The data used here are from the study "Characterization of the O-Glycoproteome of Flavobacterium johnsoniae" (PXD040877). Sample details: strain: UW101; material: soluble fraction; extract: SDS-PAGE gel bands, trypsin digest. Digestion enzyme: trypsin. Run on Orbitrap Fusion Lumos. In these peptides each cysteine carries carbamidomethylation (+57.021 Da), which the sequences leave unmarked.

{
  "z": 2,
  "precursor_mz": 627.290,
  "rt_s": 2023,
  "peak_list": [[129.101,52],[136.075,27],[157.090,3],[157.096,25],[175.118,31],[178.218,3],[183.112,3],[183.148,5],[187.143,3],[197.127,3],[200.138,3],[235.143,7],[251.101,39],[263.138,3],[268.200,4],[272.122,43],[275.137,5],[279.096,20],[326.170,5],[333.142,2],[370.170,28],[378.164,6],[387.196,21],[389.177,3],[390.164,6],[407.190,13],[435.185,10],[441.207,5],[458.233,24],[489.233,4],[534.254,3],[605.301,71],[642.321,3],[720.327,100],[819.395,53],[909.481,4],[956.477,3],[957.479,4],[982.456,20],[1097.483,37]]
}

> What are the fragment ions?
175.118 (y1) | 387.196 (y3) | 458.233 (y4) | 605.301 (y5) | 720.327 (y6) | 819.395 (y7) | 982.456 (y8) | 1097.483 (y9) | 157.096 (b2) | 272.122 (b3) | 435.185 (b4) | 534.254 (b5) | 370.170 (y3-NH3) | 441.207 (y4-NH3) | 129.101 (a2) | 407.190 (a4) | 235.143 (int. YV-CO) | 251.101 (int. DY-CO) | 263.138 (int. YV) | 279.096 (int. DY) | 378.164 (int. VDY) | 136.075 (immonium Y)

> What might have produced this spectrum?
GVDYVDFAPDR
Est. probability: 0.99

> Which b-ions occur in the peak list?
b2, b3, b4 and b5.

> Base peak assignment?
The peak at m/z 720.327 is y6: the last 6 residues (DFAPDR), charge 1+.

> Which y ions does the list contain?
y1, y3, y4, y5, y6, y7, y8 and y9.

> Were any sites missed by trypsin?
Zero missed sites.